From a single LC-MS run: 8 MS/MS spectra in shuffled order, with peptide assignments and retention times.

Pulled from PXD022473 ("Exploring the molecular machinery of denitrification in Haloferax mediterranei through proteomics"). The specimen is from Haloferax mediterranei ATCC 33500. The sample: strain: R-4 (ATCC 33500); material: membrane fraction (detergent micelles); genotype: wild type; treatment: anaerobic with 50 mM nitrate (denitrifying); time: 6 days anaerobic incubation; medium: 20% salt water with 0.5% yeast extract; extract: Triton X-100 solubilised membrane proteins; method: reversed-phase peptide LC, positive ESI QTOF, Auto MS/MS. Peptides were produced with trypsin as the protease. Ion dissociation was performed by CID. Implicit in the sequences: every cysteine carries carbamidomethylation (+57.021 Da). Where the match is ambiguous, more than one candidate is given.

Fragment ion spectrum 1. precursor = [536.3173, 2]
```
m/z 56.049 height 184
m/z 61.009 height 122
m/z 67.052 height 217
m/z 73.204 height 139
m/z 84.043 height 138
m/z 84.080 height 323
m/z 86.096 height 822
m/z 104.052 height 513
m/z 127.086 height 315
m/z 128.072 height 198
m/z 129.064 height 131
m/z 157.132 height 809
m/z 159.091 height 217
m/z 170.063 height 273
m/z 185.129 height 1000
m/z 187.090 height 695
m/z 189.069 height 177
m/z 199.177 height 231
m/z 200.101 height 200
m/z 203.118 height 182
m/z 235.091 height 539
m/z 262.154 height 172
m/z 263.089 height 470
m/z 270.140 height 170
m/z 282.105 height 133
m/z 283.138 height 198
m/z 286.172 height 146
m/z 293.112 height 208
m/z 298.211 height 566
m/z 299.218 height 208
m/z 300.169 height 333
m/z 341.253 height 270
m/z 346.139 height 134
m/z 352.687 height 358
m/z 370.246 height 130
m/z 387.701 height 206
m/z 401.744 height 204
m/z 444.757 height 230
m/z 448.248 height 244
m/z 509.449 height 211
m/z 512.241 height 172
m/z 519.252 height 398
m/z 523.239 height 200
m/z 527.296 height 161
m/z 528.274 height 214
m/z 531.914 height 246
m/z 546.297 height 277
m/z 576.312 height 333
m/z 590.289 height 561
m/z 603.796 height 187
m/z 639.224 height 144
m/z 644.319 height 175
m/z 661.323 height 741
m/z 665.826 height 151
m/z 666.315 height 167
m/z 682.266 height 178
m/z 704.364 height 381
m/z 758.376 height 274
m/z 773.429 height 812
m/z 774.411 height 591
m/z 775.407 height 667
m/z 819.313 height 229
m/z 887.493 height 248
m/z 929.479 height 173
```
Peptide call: AIILAAGEGTR
Probability: 90%
Runners-up: none
Peak assignments: imm E-H2O (84.043); imm L/I (86.096); a2 (157.132); b2 (185.129); int. AAG (200.101); b3 (298.211); y5 (519.252); y6 (590.289); y7 (661.323); y8 (774.411); y9 (887.493)
Recorded at 43.4 min

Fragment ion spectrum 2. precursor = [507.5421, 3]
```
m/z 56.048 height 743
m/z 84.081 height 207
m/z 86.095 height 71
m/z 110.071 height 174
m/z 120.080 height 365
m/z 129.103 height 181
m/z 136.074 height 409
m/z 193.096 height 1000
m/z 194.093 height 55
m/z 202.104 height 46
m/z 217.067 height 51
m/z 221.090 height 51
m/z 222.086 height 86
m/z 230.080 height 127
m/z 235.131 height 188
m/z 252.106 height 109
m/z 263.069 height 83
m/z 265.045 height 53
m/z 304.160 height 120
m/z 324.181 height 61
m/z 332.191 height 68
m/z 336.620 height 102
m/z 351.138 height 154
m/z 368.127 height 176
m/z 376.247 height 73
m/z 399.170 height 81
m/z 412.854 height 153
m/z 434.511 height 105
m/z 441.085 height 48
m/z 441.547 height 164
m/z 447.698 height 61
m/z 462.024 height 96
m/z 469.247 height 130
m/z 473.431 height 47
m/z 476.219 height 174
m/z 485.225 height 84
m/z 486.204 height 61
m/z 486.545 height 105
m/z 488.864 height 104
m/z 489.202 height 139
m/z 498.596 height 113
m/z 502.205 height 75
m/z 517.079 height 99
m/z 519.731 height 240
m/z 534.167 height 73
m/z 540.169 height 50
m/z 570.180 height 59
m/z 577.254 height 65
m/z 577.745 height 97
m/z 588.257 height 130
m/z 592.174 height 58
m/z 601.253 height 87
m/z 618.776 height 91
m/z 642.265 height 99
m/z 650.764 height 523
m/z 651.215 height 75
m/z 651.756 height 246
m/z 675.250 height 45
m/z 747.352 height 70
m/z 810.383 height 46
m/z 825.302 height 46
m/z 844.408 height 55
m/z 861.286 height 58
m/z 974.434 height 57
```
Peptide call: GYM(ox)DSGFDYHNAK
Probability: 99%
Runners-up: none
Peak assignments: imm K-NH3 (84.081); imm H (110.071); imm F (120.080); y1-H2O (129.103); imm Y (136.074); a2 (193.096); b2 (221.090); y4^2 (235.131); int. HN (252.106); int. M(ox)D (263.069); y3 (332.191); b3 (368.127); y4 (469.247); y8^2 (476.219); prec-CH4SO^3 (486.204); y9^2 (519.731); b5 (570.180); y10^2 (577.254); y11-NH3^2 (642.265); y11^2 (650.764); y6 (747.352); b8-CH4SO (825.302)
Recorded at 30.9 min

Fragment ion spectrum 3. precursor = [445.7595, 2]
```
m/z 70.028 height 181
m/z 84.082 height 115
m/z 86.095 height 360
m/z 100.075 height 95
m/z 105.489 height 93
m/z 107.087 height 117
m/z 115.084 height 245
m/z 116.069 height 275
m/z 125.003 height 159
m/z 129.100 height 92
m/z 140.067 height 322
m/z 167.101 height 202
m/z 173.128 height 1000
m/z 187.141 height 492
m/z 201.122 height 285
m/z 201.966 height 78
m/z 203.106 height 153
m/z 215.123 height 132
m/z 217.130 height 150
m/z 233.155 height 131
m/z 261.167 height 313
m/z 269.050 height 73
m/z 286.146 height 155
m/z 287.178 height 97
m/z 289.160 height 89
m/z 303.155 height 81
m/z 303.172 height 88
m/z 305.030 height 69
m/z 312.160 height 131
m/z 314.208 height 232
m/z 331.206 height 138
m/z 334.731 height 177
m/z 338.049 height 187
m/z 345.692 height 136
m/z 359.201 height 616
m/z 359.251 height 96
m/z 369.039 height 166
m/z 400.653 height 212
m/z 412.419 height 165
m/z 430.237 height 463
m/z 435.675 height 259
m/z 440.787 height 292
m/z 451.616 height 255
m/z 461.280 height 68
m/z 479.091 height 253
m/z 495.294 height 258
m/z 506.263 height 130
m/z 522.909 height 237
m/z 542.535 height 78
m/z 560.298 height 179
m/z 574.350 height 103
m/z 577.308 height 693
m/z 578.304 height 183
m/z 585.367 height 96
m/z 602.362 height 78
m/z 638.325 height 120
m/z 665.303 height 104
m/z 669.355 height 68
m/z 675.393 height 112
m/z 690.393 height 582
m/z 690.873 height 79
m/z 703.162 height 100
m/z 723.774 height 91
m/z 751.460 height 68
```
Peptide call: SLLFASPR
Probability: 98%
Runners-up: none
Peak assignments: imm L/I (86.095); a2 (173.128); b2 (201.122); y5^2 (289.160); b3 (314.208); y3 (359.201); y4 (430.237); b4 (461.280); y5 (577.308); y6 (690.393)
Recorded at 56.2 min

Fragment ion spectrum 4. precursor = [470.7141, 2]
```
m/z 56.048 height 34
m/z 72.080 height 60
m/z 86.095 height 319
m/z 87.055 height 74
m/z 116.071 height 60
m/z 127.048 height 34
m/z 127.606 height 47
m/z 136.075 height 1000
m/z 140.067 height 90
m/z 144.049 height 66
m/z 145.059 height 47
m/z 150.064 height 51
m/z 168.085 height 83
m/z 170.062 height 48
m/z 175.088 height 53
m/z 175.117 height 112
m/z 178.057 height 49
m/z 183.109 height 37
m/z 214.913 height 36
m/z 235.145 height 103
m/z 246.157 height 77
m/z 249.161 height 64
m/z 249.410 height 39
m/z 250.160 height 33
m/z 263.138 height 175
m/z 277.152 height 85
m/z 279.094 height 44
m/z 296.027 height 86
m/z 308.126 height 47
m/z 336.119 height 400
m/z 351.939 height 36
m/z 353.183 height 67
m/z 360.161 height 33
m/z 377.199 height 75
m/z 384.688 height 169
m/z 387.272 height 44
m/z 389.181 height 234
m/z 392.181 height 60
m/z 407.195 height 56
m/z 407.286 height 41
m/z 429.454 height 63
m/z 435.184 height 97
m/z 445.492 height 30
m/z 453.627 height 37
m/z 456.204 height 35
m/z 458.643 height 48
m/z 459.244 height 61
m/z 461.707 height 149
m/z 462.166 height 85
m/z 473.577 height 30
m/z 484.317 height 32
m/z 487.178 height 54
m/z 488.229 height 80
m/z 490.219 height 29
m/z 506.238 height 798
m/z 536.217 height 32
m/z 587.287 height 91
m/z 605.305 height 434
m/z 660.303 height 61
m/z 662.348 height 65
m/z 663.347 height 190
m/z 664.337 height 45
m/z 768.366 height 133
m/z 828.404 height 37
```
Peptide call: GDYVEMAR
Probability: 99%
Runners-up: none
Peak assignments: imm V (72.080); imm Y (136.075); a2 (145.059); y1 (175.117); int. YV-CO (235.145); y2 (246.157); int. YV (263.138); a3 (308.126); b3 (336.119); y3 (377.199); y6^2 (384.688); int. YVE (392.181); b4 (435.184); prec-H2O^2 (461.707); y4-H2O (488.229); y4 (506.238); y5-H2O (587.287); y5 (605.305); y6 (768.366)
Recorded at 30.1 min

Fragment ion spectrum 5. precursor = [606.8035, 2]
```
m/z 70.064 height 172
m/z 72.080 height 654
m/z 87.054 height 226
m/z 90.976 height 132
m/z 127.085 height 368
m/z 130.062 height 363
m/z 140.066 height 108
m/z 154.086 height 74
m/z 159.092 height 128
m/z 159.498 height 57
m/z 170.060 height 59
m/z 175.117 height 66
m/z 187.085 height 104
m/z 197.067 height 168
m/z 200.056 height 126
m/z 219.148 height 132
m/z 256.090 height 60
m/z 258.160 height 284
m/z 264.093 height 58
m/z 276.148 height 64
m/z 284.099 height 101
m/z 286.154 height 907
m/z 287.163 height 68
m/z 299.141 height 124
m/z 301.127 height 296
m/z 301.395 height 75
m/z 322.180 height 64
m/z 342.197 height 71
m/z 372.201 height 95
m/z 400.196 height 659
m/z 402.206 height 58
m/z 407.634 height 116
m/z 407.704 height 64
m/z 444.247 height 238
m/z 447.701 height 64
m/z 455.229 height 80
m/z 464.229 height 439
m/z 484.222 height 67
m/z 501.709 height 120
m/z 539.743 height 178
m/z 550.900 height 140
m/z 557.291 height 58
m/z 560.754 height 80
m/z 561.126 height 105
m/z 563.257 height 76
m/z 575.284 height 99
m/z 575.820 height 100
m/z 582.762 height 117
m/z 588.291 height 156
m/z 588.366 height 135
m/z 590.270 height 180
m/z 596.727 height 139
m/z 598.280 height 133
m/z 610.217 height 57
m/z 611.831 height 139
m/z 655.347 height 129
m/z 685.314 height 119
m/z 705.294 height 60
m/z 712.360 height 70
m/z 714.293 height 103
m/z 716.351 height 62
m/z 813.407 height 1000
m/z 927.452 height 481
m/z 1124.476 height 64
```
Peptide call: VWNPQGSPAEK
Probability: 99%
Runners-up: none
Peak assignments: imm P (70.064); imm V (72.080); imm N (87.054); imm W (159.092); a2 (258.160); b2 (286.154); int. WN (301.127); a3 (372.201); b3 (400.196); y4 (444.247); y9-H2O^2 (455.229); y9^2 (464.229); y6 (588.291); y7 (716.351); y8 (813.407); y9 (927.452)
Recorded at 29.4 min

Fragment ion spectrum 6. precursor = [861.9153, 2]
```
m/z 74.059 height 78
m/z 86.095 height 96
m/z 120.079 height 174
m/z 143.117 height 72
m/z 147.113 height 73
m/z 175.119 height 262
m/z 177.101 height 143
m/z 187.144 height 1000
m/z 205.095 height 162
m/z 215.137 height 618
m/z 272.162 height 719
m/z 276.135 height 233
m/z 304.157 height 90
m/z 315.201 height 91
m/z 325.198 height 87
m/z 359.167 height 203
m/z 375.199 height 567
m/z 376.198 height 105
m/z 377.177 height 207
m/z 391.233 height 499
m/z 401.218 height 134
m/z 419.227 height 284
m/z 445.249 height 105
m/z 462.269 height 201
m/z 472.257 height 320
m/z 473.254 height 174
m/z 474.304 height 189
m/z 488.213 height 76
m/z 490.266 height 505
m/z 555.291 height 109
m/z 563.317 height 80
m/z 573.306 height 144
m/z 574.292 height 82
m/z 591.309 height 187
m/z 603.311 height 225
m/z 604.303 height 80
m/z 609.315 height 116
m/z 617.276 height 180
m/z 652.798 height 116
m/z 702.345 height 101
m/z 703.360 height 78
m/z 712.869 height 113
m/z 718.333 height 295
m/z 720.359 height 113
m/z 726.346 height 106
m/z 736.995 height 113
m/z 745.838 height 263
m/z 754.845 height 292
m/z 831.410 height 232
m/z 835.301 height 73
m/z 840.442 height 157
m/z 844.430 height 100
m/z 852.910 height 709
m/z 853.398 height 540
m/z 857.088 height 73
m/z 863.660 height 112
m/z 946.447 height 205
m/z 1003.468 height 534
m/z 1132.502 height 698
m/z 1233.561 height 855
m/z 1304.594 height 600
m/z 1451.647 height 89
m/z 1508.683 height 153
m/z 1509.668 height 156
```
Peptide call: TLGFATEGDIDEVAER
Probability: 99%
Runners-up: none
Peak assignments: a1 (74.059); imm L/I (86.095); imm F (120.079); y1 (175.119); int. GF-CO (177.101); a2 (187.144); int. GF (205.095); b2 (215.137); b3 (272.162); int. GFA (276.135); y2 (304.157); y3 (375.199); a4 (391.233); b4-H2O (401.218); b4 (419.227); a5 (462.269); b5-H2O (472.257); b5 (490.266); a6 (563.317); b6-H2O (573.306); b6 (591.309); y5 (603.311); y11^2 (617.276); y12^2 (652.798); b7-H2O (702.345); y6 (718.333); b7 (720.359); y13^2 (726.346); y14-H2O^2 (745.838); y14^2 (754.845); y7 (831.410); prec-H2O^2 (852.910); prec-NH3^2 (853.398); y8 (946.447); y9 (1003.468); y10 (1132.502); y11 (1233.561); y12 (1304.594); y13 (1451.647); y14 (1508.683)
Recorded at 67.0 min

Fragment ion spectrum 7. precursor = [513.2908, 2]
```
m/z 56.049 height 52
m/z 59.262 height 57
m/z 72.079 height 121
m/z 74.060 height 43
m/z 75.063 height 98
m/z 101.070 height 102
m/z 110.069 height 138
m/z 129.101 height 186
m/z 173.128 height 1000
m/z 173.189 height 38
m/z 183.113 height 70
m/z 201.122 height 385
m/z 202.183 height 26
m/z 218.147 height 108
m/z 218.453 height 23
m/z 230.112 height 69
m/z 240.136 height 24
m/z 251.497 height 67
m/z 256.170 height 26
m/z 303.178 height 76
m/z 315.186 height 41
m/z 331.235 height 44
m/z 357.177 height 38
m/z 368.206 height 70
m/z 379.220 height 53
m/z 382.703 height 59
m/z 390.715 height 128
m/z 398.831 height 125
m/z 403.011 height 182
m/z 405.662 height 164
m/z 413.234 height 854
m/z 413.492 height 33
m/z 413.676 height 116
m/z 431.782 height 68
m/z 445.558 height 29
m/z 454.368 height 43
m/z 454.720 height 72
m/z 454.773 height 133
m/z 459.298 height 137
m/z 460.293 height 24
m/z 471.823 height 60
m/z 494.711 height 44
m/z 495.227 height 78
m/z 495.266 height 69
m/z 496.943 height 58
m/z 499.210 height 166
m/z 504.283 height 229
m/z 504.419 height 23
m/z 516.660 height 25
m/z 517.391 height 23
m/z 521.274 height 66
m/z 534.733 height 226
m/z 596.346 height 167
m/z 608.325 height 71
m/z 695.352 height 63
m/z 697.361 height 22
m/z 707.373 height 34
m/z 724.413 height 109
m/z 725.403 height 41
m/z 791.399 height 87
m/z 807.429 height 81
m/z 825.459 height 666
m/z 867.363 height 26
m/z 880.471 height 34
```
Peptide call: TVTQHQLAK
Probability: 99%
Runners-up: none
Peak assignments: imm V (72.079); a1 (74.060); imm Q (101.070); imm H (110.069); a2 (173.128); b2-H2O (183.113); b2 (201.122); y2 (218.147); int. TQ (230.112); y3 (331.235); y7^2 (413.234); y4 (459.298); prec-H2O^2 (504.283); y5 (596.346); b6 (695.352); y6-NH3 (707.373); y6 (724.413); b7-NH3 (791.399); y7 (825.459)
Recorded at 9.8 min

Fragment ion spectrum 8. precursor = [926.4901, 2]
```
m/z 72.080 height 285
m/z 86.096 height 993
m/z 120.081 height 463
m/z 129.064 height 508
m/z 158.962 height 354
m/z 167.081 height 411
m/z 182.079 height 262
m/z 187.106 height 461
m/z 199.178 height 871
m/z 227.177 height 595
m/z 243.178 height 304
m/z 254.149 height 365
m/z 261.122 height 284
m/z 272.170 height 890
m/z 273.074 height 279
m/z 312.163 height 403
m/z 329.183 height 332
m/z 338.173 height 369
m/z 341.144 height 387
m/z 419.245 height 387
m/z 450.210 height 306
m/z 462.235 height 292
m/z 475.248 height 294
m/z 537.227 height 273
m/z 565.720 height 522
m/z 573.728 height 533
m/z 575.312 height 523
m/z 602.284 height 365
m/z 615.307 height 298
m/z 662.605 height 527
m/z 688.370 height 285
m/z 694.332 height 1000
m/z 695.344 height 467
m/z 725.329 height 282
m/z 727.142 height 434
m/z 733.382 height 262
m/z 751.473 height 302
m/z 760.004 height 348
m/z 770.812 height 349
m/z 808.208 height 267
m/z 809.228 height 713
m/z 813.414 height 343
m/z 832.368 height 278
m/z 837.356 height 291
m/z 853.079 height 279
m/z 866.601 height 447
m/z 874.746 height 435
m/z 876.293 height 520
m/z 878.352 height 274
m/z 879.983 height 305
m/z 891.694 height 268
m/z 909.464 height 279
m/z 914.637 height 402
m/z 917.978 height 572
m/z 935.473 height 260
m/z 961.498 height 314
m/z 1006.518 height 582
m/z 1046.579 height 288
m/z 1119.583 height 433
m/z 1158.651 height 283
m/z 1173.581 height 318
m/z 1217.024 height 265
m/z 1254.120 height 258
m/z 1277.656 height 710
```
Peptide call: ILANYGTLAQLGSMFPR
Probability: 99%
Runners-up: none
Peak assignments: imm L/I (86.096); imm F (120.081); a2 (199.178); b2 (227.177); y2 (272.170); y3 (419.245); int. LANY (462.235); b5 (575.312); b6-NH3 (615.307); y6 (694.332); b7 (733.382); y15^2 (813.414); prec-NH3^2 (917.978); y8 (935.473); y9 (1006.518); y10 (1119.583); b11 (1158.651); y12 (1277.656)
Recorded at 102.6 min